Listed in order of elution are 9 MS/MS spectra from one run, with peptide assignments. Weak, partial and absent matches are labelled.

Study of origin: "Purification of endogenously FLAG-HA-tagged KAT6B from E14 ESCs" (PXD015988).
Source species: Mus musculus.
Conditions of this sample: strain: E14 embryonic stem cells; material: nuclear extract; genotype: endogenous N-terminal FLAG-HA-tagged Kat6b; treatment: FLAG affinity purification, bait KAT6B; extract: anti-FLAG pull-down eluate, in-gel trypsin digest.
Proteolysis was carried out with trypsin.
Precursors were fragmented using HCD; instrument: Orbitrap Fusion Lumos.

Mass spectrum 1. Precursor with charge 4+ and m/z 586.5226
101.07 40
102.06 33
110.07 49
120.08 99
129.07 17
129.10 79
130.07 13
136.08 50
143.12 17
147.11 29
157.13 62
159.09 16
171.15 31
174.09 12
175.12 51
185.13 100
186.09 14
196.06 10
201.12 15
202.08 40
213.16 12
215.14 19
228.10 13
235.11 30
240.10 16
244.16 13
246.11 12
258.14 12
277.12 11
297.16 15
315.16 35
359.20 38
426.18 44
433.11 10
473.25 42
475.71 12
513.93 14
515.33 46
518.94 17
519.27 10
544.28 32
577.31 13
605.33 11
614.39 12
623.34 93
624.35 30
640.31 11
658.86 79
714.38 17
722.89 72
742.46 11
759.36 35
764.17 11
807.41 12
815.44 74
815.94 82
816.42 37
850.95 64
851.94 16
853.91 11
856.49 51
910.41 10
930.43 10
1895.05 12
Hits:
  KHEDDEPVFEQVENTANPSR selected as M+2: 90%
PTMs: none
Chemical formula: C98H149N29O38
Matched intensity: 22%
Bonds covered: 6 of 19
Observed mass: 2342.061 Da (M+2 peak)
Residues the ladder does not order: K1-P7, F9-T15, P18-S19
Annotation:
* 101.07 = imm. Q
* 102.06 = imm. E
* 110.07 = imm. H
* 120.08 = imm. F
* 175.12 = y1
* 359.20 = y3
* 426.18 = b7^2
* 473.25 = y4
* 475.71 = b8^2
* 544.28 = y5

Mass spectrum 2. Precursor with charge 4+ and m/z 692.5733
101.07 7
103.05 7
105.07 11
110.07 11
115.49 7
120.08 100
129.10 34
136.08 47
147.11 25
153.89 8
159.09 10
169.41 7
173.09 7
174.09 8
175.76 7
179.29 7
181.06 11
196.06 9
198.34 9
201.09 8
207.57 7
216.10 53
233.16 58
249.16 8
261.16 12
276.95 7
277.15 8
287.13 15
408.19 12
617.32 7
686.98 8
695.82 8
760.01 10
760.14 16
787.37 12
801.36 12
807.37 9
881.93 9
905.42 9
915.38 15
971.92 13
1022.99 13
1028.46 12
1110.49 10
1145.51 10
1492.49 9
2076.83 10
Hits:
  IFSQAYLLYDHEAQHYNTYTC[+57.0215]K selected as M+2: 90%
PTMs: carbamidomethylation on C21
Chemical formula: C126H177N31O38S
Matched intensity: 64%
Bonds covered: 7 of 21
Observed mass: 2766.264 Da (M+2 peak)
Residues the ladder does not order: I1-F2, S3-Q4, A5-Y6, Y9-Y19, T20-C21
Annotation:
* 101.07 = imm. Q
* 110.07 = imm. H
* 120.08 = imm. F
* 129.10 = y1-H2O
* 136.08 = imm. Y
* 147.11 = y1
* 173.09 = int(EA-CO)
* 201.09 = int(EA)
* 216.10 = int(SQ)
* 233.16 = a2
* 249.16 = int(YL-CO)
* 261.16 = b2
* 277.15 = int(YL)
* 287.13 = int(SQA)
* 408.19 = y3
* 915.38 = y14^2
* 971.92 = y15^2
* 1028.46 = y16^2
* 1145.51 = y18^2

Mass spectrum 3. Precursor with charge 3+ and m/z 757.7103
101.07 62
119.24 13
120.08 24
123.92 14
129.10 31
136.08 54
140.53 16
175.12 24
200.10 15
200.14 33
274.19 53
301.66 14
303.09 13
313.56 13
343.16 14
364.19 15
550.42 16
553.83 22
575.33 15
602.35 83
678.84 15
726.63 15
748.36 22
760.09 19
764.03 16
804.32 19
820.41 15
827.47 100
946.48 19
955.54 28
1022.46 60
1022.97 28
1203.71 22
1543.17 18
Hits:
  C[+57.0215]NTEVAEAQQALQPVQQSIR selected as M+1: 60%
  something else: 40%
Observed mass: 2270.109 Da (M+1 peak)
Annotation:
* 101.07 = imm. Q
* 175.12 = y1
* 804.32 = b7
* 827.47 = y7
* 955.54 = y8

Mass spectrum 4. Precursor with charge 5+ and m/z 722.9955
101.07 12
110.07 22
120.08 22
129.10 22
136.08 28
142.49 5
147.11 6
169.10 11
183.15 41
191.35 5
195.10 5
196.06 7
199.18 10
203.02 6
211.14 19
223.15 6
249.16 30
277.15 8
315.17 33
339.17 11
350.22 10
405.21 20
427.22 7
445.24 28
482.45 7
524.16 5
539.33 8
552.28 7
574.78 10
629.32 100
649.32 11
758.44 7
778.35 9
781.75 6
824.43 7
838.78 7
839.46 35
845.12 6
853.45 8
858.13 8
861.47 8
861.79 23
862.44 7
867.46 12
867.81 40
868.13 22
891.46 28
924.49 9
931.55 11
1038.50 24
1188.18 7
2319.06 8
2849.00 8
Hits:
  LVHINTTALLEHPEYKGPFLPASAVAPIPSPSNK selected as M+2: 55%
  something else: 45%
Observed mass: 3609.941 Da (M+2 peak)
Annotation:
* 110.07 = imm. H
* 120.08 = imm. F
* 129.10 = y1-H2O
* 136.08 = imm. Y
* 147.11 = y1
* 315.17 = y6^2
* 350.22 = b3
* 445.24 = y4
* 629.32 = y6
* 839.46 = y8
* 867.46 = b24^3

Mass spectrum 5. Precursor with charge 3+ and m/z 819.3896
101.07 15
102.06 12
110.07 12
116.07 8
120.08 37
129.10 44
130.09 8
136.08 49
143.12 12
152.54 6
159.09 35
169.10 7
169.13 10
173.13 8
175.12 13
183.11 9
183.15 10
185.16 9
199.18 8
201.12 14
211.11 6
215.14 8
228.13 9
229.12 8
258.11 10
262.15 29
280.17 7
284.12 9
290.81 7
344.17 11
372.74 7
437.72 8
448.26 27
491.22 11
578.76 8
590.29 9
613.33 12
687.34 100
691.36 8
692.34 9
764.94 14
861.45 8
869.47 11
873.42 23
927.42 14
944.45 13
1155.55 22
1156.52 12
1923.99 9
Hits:
  GLEDHEFVVEVQEAWPVGGDSR selected as M+1: 90%
PTMs: none
Chemical formula: C108H159N29O37
Matched intensity: 52%
Bonds covered: 8 of 21
Observed mass: 2455.147 Da (M+1 peak)
Residues the ladder does not order: G1-V8, V9-E13, G18-D20
Annotation:
* 101.07 = imm. Q
* 102.06 = imm. E
* 110.07 = imm. H
* 120.08 = imm. F
* 143.12 = a2
* 159.09 = imm. W
* 175.12 = y1
* 201.12 = int(VE-CO)
* 211.11 = int(VE-H2O)
* 228.13 = int(VQ)
* 229.12 = int(VE)
* 258.11 = int(QE)
* 262.15 = y2
* 344.17 = y7^2
* 491.22 = y5
* 590.29 = y6
* 687.34 = y7
* 873.42 = y8
* 927.42 = b8
* 944.45 = y9

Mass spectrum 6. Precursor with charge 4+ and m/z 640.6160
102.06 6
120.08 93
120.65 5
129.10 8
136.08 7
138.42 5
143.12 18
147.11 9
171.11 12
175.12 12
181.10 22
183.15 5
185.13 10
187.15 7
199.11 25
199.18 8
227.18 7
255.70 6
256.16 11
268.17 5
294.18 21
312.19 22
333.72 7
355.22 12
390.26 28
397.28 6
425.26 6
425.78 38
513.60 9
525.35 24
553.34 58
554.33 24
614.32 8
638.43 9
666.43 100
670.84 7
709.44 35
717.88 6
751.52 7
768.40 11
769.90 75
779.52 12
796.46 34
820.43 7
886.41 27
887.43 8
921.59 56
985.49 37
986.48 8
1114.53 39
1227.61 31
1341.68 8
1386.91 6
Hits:
  RLPSVLLAAVPTLLEVDMSQHLR selected as M+1: 99%
PTMs: none
Chemical formula: C114H196N32O32S
Matched intensity: 71%
Bonds covered: 13 of 22
Observed mass: 2558.435 Da (M+1 peak)
Residues the ladder does not order: R1-V5, P11-T12, D17-Q20, H21-L22
Annotation:
* 102.06 = imm. E
* 143.12 = int(AV-CO)
* 171.11 = int(AV)
* 175.12 = y1
* 181.10 = int(PT-H2O)
* 185.13 = int(LA)
* 199.11 = int(PT)
* 199.18 = int(LL-CO)
* 227.18 = int(LL)
* 256.16 = int(LAA)
* 268.17 = int(AVP)
* 294.18 = int(PTL-H2O)
* 312.19 = int(PTL)
* 333.72 = b6^2
* 390.26 = b7^2
* 397.28 = int(VLLA)
* 425.26 = y3
* 425.78 = b8^2
* 513.60 = y13^3
* 525.35 = a5
* 553.34 = b5
* 614.32 = y10^2
* 638.43 = a6
* 666.43 = b6
* 670.84 = y11^2
* 751.52 = a7
* 769.90 = y13^2
* 779.52 = b7
* 886.41 = y7
* 921.59 = b9
* 985.49 = y8
* 1114.53 = y9
* 1227.61 = y10

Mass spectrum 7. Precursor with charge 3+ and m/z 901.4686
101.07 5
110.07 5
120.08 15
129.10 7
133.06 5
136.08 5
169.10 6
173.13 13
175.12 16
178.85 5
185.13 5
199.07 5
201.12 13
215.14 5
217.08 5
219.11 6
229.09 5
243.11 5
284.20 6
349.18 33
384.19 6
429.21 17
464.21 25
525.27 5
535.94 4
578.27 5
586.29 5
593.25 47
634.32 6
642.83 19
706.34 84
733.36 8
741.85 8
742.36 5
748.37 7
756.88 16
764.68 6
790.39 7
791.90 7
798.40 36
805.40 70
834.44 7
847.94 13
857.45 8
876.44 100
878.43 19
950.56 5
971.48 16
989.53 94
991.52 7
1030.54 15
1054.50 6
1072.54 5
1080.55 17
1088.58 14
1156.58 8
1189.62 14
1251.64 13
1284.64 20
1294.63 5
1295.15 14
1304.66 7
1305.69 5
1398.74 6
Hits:
  ISNNITLREDQLDTVLAVLEDSSR selected as M+1: 85%
  something else: 15%
PTMs: none
Chemical formula: C113H193N33O43
Matched intensity: 74%
Bonds covered: 16 of 23
Observed mass: 2701.384 Da (M+1 peak)
Residues the ladder does not order: I1-S2, T6-D10
Annotation:
* 101.07 = imm. Q
* 173.13 = a2
* 175.12 = y1
* 185.13 = int(LA)
* 199.07 = int(DT-H2O)
* 201.12 = b2
* 217.08 = int(DT)
* 229.09 = int(NN)
* 284.20 = int(VLA)
* 349.18 = y3
* 429.21 = b4
* 464.21 = y4
* 525.27 = b5-NH3
* 593.25 = y5
* 634.32 = b11-NH3^2
* 642.83 = b11^2
* 706.34 = y6
* 748.37 = b13-NH3^2
* 756.88 = b13^2
* 798.40 = b14-H2O^2
* 805.40 = y7
* 847.94 = b15-H2O^2
* 876.44 = y8
* 989.53 = y9
* 1080.55 = y19^2
* 1088.58 = y10
* 1156.58 = b10
* 1189.62 = y11
* 1284.64 = b11
* 1304.66 = y12

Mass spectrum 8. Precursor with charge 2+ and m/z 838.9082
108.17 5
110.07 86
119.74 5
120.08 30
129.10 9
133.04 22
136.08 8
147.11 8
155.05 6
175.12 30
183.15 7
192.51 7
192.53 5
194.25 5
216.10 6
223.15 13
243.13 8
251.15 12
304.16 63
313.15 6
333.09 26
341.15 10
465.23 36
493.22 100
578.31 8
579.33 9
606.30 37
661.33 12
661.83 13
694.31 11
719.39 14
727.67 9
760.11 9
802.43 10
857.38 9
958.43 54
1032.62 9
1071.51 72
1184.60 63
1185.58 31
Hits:
  C[+39.9949]VLHLLTYFQDER: 70%
  something else: 30%
Observed mass: 1675.802 Da
Annotation:
* 110.07 = imm. H
* 120.08 = imm. F
* 136.08 = imm. Y
* 175.12 = y1
* 223.15 = int(LH-CO)
* 251.15 = int(LH)
* 304.16 = y2
* 465.23 = a4
* 493.22 = b4
* 578.31 = a5
* 606.30 = b5
* 661.33 = y10^2
* 661.83 = y10^2+i
* 694.31 = y5
* 719.39 = b6
* 802.43 = b7-H2O
* 857.38 = y6
* 958.43 = y7
* 1071.51 = y8
* 1184.60 = y9

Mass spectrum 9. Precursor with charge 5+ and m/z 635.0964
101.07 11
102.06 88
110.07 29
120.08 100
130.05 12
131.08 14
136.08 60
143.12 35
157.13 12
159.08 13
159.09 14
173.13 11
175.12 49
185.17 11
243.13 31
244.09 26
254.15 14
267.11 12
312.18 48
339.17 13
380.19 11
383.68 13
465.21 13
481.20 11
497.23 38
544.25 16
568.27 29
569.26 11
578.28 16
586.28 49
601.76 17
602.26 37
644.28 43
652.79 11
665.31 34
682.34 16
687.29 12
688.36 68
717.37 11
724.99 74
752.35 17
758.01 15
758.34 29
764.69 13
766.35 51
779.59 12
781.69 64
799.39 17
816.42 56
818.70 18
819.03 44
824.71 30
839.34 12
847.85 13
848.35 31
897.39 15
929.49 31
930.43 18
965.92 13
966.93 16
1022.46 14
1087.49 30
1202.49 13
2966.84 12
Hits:
  ENLSAALEAVLEHVEDFTDSAYTSHEHR selected as M+1: 99%
PTMs: none
Chemical formula: C136H204N38O50
Matched intensity: 71%
Bonds covered: 18 of 27
Observed mass: 3170.446 Da (M+1 peak)
Residues the ladder does not order: E1-N2, L3-A6, E15-T18, S20-A21, H25-E26
Annotation:
* 102.06 = a1
* 110.07 = imm. H
* 120.08 = imm. F
* 131.08 = int(SA-CO)
* 136.08 = imm. Y
* 159.08 = int(SA)
* 175.12 = y1
* 243.13 = int(LE)
* 244.09 = b2
* 267.11 = int(EH)
* 312.18 = y2
* 339.17 = b3-H2O
* 383.68 = y6^2
* 465.21 = y7^2
* 481.20 = int(HVED)
* 497.23 = b5-H2O
* 544.25 = y9^2
* 568.27 = b6-H2O
* 569.26 = b6-NH3
* 578.28 = y4
* 586.28 = b6
* 601.76 = y10^2
* 602.26 = y10^2+i
* 644.28 = y16^3
* 665.31 = y5
* 682.34 = b7-NH3
* 687.29 = y17^3
* 724.99 = y18^3
* 758.01 = y19^3
* 758.34 = y19^3+i
* 766.35 = y6
* 781.69 = y20^3
* 824.71 = y21^3
* 839.34 = y14-NH3^2
* 847.85 = y14^2
* 848.35 = y14^2+i
* 897.39 = y15^2
* 965.92 = y16^2
* 1087.49 = y9